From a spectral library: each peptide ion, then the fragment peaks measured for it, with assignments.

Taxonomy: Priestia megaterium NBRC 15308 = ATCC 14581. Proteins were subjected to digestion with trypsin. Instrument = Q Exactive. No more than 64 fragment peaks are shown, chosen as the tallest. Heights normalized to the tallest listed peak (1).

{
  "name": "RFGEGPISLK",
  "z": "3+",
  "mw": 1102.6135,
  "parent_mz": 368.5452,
  "data": {"84.045": [0.30, "imm(E-18)"], "84.081": [0.48, "imm(K-17)"], "86.097": [1.00, "imm(L/I)"], "87.056": 0.03, "89.060": 0.07, "99.045": 0.04, "101.107": [0.03, "imm(K)"], "102.055": [0.23, "imm(E)"], "112.087": [0.13, "imm(R-17)"], "115.087": 0.05, "120.081": [0.44, "imm(F)"], "127.087": [0.19, "int(GP-28)"], "129.066": 0.04, "129.102": [0.58, "y1-18"], "130.050": 0.11, "130.086": [0.43, "y1-17"], "131.118": 0.13, "136.076": 0.06, "147.065": 0.04, "147.113": [0.60, "y1"], "149.045": 0.39, "155.081": [0.08, "int(GP)"], "157.109": 0.05, "167.055": 0.17, "170.045": 0.03, "173.128": [0.26, "int(IS-28)"], "175.119": 0.10, "183.149": [0.25, "int(PI-28)"], "185.103": 0.05, "185.128": 0.03, "187.071": [0.06, "int(GE)"], "187.108": 0.05, "201.123": [0.10, "int(IS)"], "203.048": 0.03, "208.096": 0.04, "211.144": [0.07, "int(PI)"], "225.123": 0.05, "242.186": [0.04, "y2-18"], "251.131": 0.05, "259.154": 0.06, "260.196": [0.16, "y2"], "276.179": [0.07, "a2"], "281.050": 0.07, "294.181": 0.13, "298.176": [0.05, "int(PIS)"], "299.061": 0.32, "304.177": [0.12, "b2"], "311.172": 0.03, "327.077": 0.05, "333.202": [0.06, "a3"], "344.170": [0.03, "b3-17"], "347.228": [0.35, "y3"], "361.198": [0.32, "b3"], "460.313": [0.19, "y4"], "462.243": [0.07, "a4"], "490.241": [0.22, "b4"], "494.295": 0.05, "501.257": 0.03, "519.268": [0.04, "a5"], "529.249": [0.20, "b5-18"], "547.261": [0.38, "b5"], "557.365": [0.19, "y5"], "605.331": 0.04, "1029.200": 0.03}
}
Estimated confidence: confident, 99%